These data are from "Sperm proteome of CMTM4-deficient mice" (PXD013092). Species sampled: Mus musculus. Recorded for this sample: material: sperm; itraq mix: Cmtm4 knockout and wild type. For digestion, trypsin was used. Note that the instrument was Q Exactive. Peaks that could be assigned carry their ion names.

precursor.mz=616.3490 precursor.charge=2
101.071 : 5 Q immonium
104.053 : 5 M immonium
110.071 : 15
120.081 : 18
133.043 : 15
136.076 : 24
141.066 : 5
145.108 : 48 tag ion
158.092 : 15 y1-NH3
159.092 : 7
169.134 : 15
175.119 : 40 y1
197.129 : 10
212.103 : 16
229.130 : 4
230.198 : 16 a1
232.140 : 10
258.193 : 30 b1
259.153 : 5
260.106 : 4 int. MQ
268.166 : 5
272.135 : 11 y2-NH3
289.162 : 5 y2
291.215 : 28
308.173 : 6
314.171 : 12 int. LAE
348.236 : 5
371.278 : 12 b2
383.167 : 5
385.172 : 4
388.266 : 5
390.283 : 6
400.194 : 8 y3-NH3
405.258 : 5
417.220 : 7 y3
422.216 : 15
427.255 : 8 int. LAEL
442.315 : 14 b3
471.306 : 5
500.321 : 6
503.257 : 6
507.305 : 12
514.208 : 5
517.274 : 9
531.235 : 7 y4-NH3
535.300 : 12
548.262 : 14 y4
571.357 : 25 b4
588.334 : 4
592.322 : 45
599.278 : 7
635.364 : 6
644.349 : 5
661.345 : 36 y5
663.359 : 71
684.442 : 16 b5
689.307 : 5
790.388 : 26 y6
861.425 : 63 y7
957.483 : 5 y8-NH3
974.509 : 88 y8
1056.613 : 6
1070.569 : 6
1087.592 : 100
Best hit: [+144.1021]-LLAELMQNR [99%]
Modifications: an iTRAQ 4-plex tag on the N-terminus; Elemental formula: C50[13C]3H94N15[15N]O15S; Monoisotopic mass: 1230.6876 Da; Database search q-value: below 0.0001; Source protein: Ran-binding protein 17 (Ranbp17, Q99NF8); Protein positions: 772-780; Taxon: Mus musculus; Neutral mass: 1230.683 Da; Order taken from the database: none